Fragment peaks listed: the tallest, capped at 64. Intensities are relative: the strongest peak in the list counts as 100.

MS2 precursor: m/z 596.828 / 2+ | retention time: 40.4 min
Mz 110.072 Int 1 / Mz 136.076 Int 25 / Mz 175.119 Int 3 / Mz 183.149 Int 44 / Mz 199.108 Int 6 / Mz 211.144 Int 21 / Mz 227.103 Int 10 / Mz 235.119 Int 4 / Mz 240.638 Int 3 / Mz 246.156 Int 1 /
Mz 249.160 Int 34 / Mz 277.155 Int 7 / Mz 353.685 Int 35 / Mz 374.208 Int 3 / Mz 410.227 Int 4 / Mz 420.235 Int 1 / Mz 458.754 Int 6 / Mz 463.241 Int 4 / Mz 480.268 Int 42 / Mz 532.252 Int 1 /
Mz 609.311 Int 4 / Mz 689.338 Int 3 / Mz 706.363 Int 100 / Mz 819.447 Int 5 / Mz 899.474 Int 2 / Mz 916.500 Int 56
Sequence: YIPLPEPHAR 99%
PTMs: none | Monoisotopic mass: 1191.6400 Da | Backbone bonds with an ion: 7 of 9 | Observed mass: 1191.641 Da | Order not fixed by the main ion series: Y1-I2, P7-H8
Ions assigned:
- 110.07: H immonium
- 136.08: Y immonium
- 175.12: y1+
- 183.15: IP-CO internal
- 199.11: PE-CO internal
- 211.14: IP internal
- 227.10: PE internal
- 235.12: PH internal
- 246.16: y2+
- 249.16: a2+
- 277.16: b2+
- 353.69: y6++
- 374.21: b3+
- 410.23: y7++
- 458.75: y8++
- 463.24: y4-NH3+
- 480.27: y4+
- 532.25: PEPHA internal
- 609.31: y5+
- 689.34: y6-NH3+
- 706.36: y6+
- 819.45: y7+
- 899.47: y8-NH3+
- 916.50: y8+

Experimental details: The sample was taken from Homo sapiens. These are HCD spectra.